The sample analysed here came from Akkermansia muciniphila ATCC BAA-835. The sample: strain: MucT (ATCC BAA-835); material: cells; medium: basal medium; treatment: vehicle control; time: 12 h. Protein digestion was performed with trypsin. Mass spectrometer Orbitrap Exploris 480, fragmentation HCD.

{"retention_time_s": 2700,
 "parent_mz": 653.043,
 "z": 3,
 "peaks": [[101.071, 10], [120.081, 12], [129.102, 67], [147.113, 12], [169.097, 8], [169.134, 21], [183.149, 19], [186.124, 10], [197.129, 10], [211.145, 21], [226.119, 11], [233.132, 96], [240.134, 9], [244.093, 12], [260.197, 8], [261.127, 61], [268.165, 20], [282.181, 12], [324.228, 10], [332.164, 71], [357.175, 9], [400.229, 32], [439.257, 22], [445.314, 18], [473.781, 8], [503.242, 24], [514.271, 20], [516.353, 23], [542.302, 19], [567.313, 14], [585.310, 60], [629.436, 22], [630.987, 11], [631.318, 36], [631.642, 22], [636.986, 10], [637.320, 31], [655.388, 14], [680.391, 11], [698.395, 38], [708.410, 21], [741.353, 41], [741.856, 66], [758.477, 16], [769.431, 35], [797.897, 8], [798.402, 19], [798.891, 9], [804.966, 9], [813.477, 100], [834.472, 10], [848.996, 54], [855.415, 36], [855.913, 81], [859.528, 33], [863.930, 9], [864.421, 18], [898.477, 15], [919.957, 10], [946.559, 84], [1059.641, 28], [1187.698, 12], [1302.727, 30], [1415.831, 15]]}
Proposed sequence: M(ox)IAPIIDQLSTELAGKIK (99%)
Formula: C87H153N21O27S
Theoretical neutral mass: 1956.0966 Da
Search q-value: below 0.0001
Observed mass: 1956.107 Da
Stretches of unproven order: M1-I2, P4-I5, G15-K16
Peak labels: 147.113 -> y1, 260.197 -> y2, 445.314 -> y4, 516.353 -> y5, 629.436 -> y6, 758.477 -> y7, 859.528 -> y8, 946.559 -> y9, 473.781 -> y9^2+, 1059.641 -> y10, 1187.698 -> y11, 1302.727 -> y12, 708.410 -> y13^2+, 813.477 -> y15^2+, 848.996 -> y16^2+, 261.127 -> b2, 332.164 -> b3, 542.302 -> b5, 655.388 -> b6, 898.477 -> b8, 129.102 -> y1-H2O, 804.966 -> y15-NH3^2+, 197.129 -> b2-CH4SO, 268.165 -> b3-CH4SO, 834.472 -> b8-CH4SO, 233.132 -> a2, 169.097 -> int. AP, 183.149 -> int. PI-CO, 186.124 -> int. GK, 211.145 -> int. PI, 244.093 -> int. DQ, 282.181 -> int. IAP, 324.228 -> int. PII, 357.175 -> int. IDQ, 439.257 -> int. PIID, 567.313 -> int. PIIDQ, 101.071 -> immonium Q
Probably co-isolated: ERYRDLGDFITDLDKAIANPAGR (4+), giving 400.229 -> y4, 514.271 -> y5, 585.310 -> y6, 698.395 -> y7, 769.431 -> y8